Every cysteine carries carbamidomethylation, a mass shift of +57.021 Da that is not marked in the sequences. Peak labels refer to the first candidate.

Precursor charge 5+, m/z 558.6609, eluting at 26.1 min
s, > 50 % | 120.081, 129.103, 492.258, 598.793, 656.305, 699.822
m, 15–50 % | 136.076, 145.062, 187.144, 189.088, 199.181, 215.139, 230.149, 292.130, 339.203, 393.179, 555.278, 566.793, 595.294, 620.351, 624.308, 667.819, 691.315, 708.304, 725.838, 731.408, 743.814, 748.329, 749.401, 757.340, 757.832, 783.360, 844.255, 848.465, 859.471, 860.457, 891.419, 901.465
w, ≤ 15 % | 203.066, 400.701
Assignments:
immonium F 120.081
immonium Y 136.076
b2 145.062
internal SD 203.066
internal TK 230.149
b3 292.130
internal PIQ 339.203
b4 393.179
y4 492.258
y9++ 555.278
y10-CH4SO++ 566.793
b11++ 595.294
y10++ 598.793
y5 620.351
y11-CH4SO++ 624.308
y11++ 656.305
y12-CH4SO++ 667.819
y12-NH3++ 691.315
y12++ 699.822
b7 731.408
y13-H2O++ 748.329
y6 749.401
y13++ 757.340
y7 848.465
b8 859.471
Match: SGFTKPIQSENSDSDSNM(+15.99)VEKPYGR (almost certain, 99%)
Molecular formula: C116H181N33O45S | Calculated mass: 2788.2610 Da | Intensity explained: 69% | Backbone bonds with an ion: 15 of 24 | From protein: Ankyrin repeat domain-containing protein 12 (ANKRD12, Q6UB98) | Organism: Homo sapiens | Observed mass: 2788.268 Da | Residues whose order the peaks leave open: S1-G2, K5-I7, S9-N11, N17-M18, P22-R25

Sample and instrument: Material from Homo sapiens was analysed. The enzyme used for digestion was trypsin. The data were collected using HCD fragmentation.